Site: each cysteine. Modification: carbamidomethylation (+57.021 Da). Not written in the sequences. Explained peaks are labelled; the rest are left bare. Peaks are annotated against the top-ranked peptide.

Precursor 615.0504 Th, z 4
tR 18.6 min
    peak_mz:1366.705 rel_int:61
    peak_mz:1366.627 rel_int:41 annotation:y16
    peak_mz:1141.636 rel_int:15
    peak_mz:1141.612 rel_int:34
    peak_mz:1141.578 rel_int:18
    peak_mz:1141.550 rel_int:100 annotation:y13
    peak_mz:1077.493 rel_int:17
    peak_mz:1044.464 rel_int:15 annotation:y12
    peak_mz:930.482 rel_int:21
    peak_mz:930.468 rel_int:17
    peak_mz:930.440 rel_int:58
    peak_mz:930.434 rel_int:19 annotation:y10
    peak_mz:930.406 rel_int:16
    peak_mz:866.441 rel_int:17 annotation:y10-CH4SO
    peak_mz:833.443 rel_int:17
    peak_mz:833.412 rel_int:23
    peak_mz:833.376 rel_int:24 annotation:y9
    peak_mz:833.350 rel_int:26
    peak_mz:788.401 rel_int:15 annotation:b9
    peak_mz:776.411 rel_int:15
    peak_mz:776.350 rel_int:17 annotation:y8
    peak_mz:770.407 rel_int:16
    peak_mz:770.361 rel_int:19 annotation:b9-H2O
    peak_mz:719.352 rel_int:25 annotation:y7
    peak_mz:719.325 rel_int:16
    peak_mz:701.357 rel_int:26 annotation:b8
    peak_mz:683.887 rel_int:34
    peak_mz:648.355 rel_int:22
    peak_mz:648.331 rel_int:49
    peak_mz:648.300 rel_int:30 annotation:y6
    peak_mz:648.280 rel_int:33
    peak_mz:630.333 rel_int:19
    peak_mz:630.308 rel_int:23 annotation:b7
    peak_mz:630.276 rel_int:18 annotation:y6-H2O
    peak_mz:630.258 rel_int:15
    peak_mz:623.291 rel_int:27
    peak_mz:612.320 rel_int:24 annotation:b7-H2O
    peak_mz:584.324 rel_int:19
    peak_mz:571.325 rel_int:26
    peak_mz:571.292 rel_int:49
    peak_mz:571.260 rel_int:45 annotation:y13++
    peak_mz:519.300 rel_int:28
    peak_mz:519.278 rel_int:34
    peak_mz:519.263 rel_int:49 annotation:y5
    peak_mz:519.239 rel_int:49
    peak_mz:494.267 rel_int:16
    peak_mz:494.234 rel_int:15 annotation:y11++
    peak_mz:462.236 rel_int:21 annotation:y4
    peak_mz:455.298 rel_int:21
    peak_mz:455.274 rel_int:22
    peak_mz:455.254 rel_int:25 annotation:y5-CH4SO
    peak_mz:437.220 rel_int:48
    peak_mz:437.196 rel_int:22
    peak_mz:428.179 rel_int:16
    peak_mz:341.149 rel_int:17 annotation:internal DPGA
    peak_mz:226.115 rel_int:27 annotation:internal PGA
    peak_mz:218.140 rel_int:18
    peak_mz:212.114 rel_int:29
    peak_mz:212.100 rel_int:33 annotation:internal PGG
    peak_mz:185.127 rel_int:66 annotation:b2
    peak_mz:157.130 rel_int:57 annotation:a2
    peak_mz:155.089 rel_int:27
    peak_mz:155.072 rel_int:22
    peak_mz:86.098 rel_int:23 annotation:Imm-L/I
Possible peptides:
1. ALASGTEASSTDPGAPGGPGGAEGPM[Oxidation]AK, probability 99%
PTMs: oxidation on M26; Molecular formula: C100H161N29O41S; Monoisotopic mass: 2456.1125 Da; Mass error: +24.4 ppm; Matched intensity: 44%; Neutral mass: 2456.172 Da; Stretches of unproven order: A1-L2, A3-E7, S10-D12, P13-A15, P25-K28

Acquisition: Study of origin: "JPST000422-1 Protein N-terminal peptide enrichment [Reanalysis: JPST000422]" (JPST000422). The sample: run type: fraction series; organism: Homo sapiens; strain: HEK293T; material: cells; extract: TrypN digest, SCX salt gradient fractionation; fraction: SCX fraction 16. Enzyme used for proteolysis: trypsin. Instrument used: Orbitrap Fusion Lumos.